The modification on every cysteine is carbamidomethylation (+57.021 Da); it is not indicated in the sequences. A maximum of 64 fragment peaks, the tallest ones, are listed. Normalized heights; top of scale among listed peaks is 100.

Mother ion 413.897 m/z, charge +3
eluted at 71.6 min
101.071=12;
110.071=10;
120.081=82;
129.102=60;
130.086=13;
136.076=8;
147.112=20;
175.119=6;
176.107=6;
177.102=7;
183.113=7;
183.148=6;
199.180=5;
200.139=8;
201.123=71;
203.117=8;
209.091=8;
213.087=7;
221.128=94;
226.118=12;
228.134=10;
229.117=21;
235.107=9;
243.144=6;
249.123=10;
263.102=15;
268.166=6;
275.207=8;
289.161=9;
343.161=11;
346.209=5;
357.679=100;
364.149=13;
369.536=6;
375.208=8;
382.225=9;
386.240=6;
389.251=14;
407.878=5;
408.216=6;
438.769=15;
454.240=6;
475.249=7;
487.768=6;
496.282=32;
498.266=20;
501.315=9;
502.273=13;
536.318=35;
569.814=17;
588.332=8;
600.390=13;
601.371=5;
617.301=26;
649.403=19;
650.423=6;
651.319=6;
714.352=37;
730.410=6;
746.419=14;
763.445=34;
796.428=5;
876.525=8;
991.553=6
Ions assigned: 147.112 = y1, 275.207 = y2, 389.251 = y3, 536.318 = y4, 649.403 = y5, 763.445 = y6, 382.225 = y6 2+, 876.525 = y7, 438.769 = y7 2+, 991.553 = y8, 496.282 = y8 2+, 569.814 = y9 2+, 249.123 = b2, 364.149 = b3, 129.102 = y1-H2O, 130.086 = y1-NH3, 746.419 = y6-NH3, 487.768 = y8-NH3 2+, 221.128 = a2, 408.216 = parent-NH3 3+, 200.139 = int(LN-CO), 201.123 = int(DL-CO), 228.134 = int(LN), 229.117 = int(DL), 235.107 = int(FD-CO), 243.144 = int(NK), 263.102 = int(FD), 343.161 = int(DLN), 120.081 = imm. F
Sequence: TFDLNLFNKK
Confidence: 0.99
Molecular formula: C58H90N14O16; Calculated monoisotopic mass: 1238.6659 Da; Backbone bonds with an ion: 9 of 9
Further peaks fit a co-eluting peptide: DKAQAHIEAGAK, charge 3, m/z 413.55; its peaks: 346.209 = y4, 475.249 = y5, 588.332 = y6, 651.319 = b6, 796.428 = y8

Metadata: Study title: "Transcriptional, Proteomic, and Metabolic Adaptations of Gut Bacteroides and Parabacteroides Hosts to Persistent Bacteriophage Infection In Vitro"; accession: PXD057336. The digesting enzyme was trypsin. How were the spectra acquired? On Orbitrap Exploris 480, using HCD.